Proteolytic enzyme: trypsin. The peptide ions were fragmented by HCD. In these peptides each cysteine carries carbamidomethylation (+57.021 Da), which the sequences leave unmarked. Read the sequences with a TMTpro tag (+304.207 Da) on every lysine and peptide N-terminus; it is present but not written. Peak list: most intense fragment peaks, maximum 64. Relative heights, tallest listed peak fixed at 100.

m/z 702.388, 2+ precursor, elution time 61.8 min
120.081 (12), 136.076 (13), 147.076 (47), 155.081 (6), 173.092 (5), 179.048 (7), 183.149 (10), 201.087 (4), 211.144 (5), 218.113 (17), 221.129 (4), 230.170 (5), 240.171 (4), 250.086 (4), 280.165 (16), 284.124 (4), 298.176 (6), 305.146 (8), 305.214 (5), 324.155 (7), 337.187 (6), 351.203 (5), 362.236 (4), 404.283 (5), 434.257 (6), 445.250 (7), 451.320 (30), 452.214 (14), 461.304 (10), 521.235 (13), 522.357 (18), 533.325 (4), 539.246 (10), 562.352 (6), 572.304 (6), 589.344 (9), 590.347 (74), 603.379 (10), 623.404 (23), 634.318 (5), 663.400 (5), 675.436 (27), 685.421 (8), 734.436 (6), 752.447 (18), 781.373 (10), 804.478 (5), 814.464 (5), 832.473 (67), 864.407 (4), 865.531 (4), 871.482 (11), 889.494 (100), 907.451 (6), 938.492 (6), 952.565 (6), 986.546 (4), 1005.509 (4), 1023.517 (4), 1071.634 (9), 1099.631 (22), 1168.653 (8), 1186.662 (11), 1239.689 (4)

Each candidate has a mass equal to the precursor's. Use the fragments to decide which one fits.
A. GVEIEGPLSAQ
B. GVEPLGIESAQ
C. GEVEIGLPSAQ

GVEIEGPLSAQ, listed as A. Matched b and y ions: 12 for A, 8 for B and 10 for C.

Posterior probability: 0.99
Ions assigned: 147.076 [y1], 155.081 [GP internal], 183.149 [PL-CO internal], 201.087 [y2-NH3], 211.144 [PL internal], 218.113 [y2], 280.165 [PLS-H2O internal], 284.124 [EGP internal], 298.176 [PLS internal], 305.146 [y3], 305.214 [whole tag], 362.236 [b1], 461.304 [b2], 562.352 [a3], 572.304 [y6], 590.347 [b3], 685.421 [b4-H2O], 804.478 [a5], 814.464 [b5-H2O], 832.473 [b5], 871.482 [b6-H2O], 889.494 [b6], 986.546 [b7], 1071.634 [a8], 1099.631 [b8], 1168.653 [b9-H2O], 1186.662 [b9], 1239.689 [b10-H2O]